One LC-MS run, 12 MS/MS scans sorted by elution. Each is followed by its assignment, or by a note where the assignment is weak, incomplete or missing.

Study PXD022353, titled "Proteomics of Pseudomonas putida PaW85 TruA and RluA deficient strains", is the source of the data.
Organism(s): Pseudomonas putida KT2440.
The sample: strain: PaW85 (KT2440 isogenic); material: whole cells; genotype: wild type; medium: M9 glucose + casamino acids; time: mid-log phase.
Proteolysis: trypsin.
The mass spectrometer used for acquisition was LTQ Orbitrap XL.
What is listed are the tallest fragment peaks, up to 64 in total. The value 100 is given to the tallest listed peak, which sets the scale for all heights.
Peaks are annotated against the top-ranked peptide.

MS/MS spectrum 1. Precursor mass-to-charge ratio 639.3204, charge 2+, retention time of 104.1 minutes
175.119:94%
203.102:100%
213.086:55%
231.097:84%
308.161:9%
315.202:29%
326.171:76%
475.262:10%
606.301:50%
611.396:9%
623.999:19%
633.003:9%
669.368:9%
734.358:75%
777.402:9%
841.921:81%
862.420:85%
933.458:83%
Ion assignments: [(175.119, "y1"), (475.262, "y4"), (606.301, "y5"), (734.358, "y6"), (862.420, "y7"), (933.458, "y8"), (231.097, "b2"), (213.086, "b2-H2O"), (326.171, "b3-H2O"), (203.102, "a2")]
Leading candidate: ETLAQQMNSVR at M+1
Reliability: near certain

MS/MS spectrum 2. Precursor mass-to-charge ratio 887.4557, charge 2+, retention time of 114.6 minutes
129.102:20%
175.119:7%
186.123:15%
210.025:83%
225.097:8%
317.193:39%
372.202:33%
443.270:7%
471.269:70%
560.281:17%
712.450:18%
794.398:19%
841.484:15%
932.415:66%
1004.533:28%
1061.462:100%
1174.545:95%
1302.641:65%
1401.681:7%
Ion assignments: [(175.119, "y1"), (317.193, "y3"), (560.281, "y6"), (932.415, "y9"), (1061.462, "y10"), (1174.545, "y11"), (1302.641, "y12"), (794.398, "y14(2+)"), (186.123, "b2"), (372.202, "b3"), (471.269, "b4"), (712.450, "b6"), (841.484, "b7")]
Leading candidate: GKWVKIEGWEGADAAR at M+1
Reliability: near certain

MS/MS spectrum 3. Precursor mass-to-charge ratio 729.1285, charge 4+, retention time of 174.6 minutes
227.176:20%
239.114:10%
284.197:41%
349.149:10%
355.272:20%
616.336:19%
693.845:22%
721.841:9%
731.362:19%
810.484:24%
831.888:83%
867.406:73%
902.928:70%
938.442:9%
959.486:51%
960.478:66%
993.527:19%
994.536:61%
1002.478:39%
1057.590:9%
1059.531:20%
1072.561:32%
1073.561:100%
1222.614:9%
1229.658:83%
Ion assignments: [(1059.531, "y9"), (1222.614, "y10"), (721.841, "y12(2+)"), (831.888, "y14(2+)"), (867.406, "y15(2+)"), (902.928, "y16(2+)"), (938.442, "y17(2+)"), (1002.478, "y19(2+)"), (810.484, "b10"), (284.197, "int(LIG)"), (349.149, "int(AGYG)")]
Leading candidate: GKGALIGAAAVGAAAAGYGYYADKQEAELR at M+1
Reliability: very likely

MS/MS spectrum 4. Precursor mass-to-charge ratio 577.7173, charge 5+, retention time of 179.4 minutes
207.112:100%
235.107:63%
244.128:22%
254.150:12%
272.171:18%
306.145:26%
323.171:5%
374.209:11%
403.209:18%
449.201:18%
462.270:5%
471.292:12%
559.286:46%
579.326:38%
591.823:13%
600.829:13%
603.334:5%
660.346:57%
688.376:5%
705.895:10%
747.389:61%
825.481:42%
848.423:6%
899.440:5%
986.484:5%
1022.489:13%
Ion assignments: [(471.292, "y4"), (825.481, "y7"), (600.829, "b11(2+)"), (705.895, "b13(2+)"), (244.128, "y2-NH3"), (591.823, "b11-H2O(2+)")]
Leading candidate: GRSELTKIEVSPLLDAWYPEKPINK at M+1
Reliability: toss-up

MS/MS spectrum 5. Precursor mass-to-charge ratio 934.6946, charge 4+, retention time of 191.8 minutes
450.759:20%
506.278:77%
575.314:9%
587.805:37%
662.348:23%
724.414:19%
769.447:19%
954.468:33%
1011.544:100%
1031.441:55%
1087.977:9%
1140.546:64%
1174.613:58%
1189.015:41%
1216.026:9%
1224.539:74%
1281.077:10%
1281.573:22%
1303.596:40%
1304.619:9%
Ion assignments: [(724.414, "y6"), (954.468, "y8"), (1140.546, "y9"), (1303.596, "y10"), (1031.441, "y17(2+)"), (1087.977, "y18(2+)"), (1189.015, "y20(2+)"), (1224.539, "y21(2+)"), (1281.077, "y22(2+)"), (769.447, "b7"), (1011.544, "b9"), (506.278, "b9(2+)"), (1174.613, "b10"), (587.805, "b10(2+)"), (1216.026, "y21-NH3(2+)"), (1281.573, "y22(2+)+i")]
Leading candidate: LAIKEDVNQYIASDLSNDGQEQYWDDEGHLLR at M+1
Reliability: very likely

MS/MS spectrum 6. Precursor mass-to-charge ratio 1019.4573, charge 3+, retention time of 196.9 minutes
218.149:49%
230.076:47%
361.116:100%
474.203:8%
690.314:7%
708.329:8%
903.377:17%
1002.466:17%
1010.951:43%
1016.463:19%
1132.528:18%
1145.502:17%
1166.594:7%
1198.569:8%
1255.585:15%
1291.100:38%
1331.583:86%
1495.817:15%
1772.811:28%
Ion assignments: [(218.149, "y2"), (1166.594, "y11"), (1132.528, "y21(2+)"), (1255.585, "y23(2+)"), (1291.100, "y24(2+)"), (230.076, "b2"), (361.116, "b3"), (474.203, "b4")]
Leading candidate: NDMLADMGKYGFDAC(cam)AQTSAKDFLADAK at M+2
Reliability: very likely

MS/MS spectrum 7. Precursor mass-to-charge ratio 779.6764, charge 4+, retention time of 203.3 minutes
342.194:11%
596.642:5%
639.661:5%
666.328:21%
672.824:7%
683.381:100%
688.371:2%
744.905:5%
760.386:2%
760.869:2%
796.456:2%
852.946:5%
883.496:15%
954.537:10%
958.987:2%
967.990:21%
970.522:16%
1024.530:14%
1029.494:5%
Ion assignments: [(683.381, "y6"), (342.194, "y6(2+)"), (796.456, "y7"), (883.496, "y8"), (954.537, "y9"), (688.371, "b14(2+)"), (744.905, "b15(2+)"), (852.946, "b17(2+)"), (967.990, "b19(2+)"), (1024.530, "b20(2+)"), (958.987, "b19-H2O(2+)")]
Leading candidate: LSSKPAAHLDALGNLTDTELLASLPPSLNR at M+1
Reliability: very likely

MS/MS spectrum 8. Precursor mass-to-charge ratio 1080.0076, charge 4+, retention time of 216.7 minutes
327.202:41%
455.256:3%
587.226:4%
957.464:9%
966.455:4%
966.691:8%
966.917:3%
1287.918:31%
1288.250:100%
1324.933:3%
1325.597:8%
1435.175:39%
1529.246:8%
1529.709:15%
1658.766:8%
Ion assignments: [(1658.766, "y13"), (1435.175, "y25(2+)"), (1287.918, "y34(3+)"), (327.202, "b3"), (455.256, "b4"), (587.226, "int(PMGWD)"), (1288.250, "y34(3+)+i")]
Leading candidate: NVLQPMGWDAFGMPAENAAMKNNVAPAKWTYENIDYMK at M+1
Reliability: toss-up
Not ruled out: NVLQPMGWDAFGMPAENAAMKNNVAPAKWTFENIDYM(ox)K at M+1, long shot
The fragments do not clearly separate these candidates.

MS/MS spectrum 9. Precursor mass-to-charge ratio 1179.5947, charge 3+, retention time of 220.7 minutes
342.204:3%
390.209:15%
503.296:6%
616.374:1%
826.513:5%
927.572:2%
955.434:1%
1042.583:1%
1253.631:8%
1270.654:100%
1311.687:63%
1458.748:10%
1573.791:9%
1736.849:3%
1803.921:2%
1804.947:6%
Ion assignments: [(1311.687, "y24(2+)"), (1573.791, "b29(2+)"), (342.204, "int(VEI)")]
Leading candidate: QEADEVEILSGVFEGRTTGC(cam)SIGLLIRNTDQK at M+1
Reliability: toss-up

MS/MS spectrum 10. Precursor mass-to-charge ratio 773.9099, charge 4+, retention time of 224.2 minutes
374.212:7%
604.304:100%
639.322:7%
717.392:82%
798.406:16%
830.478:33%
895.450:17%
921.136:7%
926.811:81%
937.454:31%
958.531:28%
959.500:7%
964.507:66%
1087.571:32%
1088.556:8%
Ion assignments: [(374.212, "y3"), (604.304, "y5"), (717.392, "y6"), (830.478, "y7"), (958.531, "y8"), (1087.571, "y9"), (926.811, "y24(3+)"), (964.507, "y25(3+)"), (895.450, "y15-H2O(2+)")]
Leading candidate: SLLGALDMTLRLDKADYQEQLITEQAR at M+1
Reliability: very likely

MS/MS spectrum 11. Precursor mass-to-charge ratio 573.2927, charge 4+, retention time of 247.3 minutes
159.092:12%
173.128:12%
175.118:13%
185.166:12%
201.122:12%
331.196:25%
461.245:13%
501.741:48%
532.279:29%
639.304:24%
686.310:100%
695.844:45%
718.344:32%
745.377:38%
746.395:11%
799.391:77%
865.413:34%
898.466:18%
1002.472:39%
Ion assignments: [(175.118, "y1"), (461.245, "y4"), (532.279, "y5"), (718.344, "y7"), (865.413, "y8"), (1002.472, "y9"), (501.741, "y9(2+)"), (639.304, "y11(2+)"), (695.844, "y12(2+)"), (745.377, "y13(2+)"), (686.310, "b6"), (799.391, "b7"), (898.466, "b8")]
Leading candidate: ERGDDILVLFQHFADAASQR at M+2
Reliability: near certain

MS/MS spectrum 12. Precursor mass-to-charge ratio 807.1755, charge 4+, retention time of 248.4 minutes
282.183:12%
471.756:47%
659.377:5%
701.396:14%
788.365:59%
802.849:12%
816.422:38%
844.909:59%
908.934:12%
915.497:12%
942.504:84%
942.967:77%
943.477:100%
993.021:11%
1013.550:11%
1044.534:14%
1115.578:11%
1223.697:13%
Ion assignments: [(659.377, "y7"), (942.504, "y9"), (471.756, "y9(2+)"), (1013.550, "y10"), (1223.697, "y12"), (788.365, "b14(2+)"), (844.909, "b15(2+)"), (942.967, "b17-H2O(2+)"), (282.183, "int(PLA)")]
Leading candidate: M(ox)APHPLFDVEGHDLIITVPLAPWEAALGAK at M+1
Reliability: toss-up